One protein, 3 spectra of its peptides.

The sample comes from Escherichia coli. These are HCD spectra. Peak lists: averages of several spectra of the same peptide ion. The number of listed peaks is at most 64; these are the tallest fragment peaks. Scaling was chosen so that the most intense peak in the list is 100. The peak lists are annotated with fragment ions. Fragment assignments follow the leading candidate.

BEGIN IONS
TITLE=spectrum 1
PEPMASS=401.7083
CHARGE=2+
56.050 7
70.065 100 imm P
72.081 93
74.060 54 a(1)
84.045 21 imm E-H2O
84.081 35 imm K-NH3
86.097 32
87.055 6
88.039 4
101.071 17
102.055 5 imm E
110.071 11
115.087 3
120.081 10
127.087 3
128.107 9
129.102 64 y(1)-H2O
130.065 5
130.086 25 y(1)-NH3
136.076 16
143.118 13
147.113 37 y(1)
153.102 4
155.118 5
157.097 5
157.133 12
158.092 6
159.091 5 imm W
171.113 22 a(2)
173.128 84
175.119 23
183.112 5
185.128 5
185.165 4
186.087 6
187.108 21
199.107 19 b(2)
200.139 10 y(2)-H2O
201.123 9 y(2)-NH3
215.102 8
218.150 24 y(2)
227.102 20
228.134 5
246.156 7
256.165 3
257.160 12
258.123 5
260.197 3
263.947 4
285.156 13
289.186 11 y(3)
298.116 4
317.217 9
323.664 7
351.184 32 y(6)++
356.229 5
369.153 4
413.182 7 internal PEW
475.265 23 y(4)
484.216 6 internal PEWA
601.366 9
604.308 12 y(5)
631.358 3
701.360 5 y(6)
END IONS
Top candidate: TPEWAAK (confident, 99%)

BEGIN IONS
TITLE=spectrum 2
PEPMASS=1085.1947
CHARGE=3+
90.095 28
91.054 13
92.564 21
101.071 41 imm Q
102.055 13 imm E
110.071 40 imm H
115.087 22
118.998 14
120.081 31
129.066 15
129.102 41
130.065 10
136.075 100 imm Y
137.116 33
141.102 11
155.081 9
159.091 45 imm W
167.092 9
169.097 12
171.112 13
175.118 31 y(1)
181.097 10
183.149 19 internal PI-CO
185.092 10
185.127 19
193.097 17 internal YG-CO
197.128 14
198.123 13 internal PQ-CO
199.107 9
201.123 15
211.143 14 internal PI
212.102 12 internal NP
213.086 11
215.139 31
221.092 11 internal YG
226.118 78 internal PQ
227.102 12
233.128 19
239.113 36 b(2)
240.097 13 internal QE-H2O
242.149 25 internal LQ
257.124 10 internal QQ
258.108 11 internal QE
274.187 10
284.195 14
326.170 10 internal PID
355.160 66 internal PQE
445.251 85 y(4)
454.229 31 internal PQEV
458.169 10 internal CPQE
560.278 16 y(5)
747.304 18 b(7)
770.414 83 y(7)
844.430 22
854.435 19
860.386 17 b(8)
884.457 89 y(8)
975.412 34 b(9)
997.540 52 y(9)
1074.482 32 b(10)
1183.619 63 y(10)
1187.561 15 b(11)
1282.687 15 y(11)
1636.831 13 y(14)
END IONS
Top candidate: THSSYGNIDVLQQACPQEVWINPIDAQAR (confident, 99%)

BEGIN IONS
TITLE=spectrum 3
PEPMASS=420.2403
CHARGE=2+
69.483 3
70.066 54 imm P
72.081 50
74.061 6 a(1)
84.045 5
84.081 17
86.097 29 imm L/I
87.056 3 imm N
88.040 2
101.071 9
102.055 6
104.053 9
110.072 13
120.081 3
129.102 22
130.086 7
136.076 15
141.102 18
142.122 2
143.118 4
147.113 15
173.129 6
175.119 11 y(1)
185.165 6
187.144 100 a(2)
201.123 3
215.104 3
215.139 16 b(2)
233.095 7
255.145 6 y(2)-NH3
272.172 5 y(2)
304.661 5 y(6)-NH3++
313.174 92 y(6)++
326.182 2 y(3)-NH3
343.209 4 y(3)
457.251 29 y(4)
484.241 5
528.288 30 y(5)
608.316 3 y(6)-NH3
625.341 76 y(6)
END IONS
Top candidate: TLPANAPR (confident, 99%)

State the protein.
Probable dimethyl sulfoxide reductase chain YnfF (ynfF, P77783).

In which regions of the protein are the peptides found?
TLPANAPR (315-322), TPEWAAK (341-347), THSSYGNIDVLQQACPQEVWINPIDAQAR (697-725).

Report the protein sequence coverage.
Residue count: 44 covered of 807 total (5%).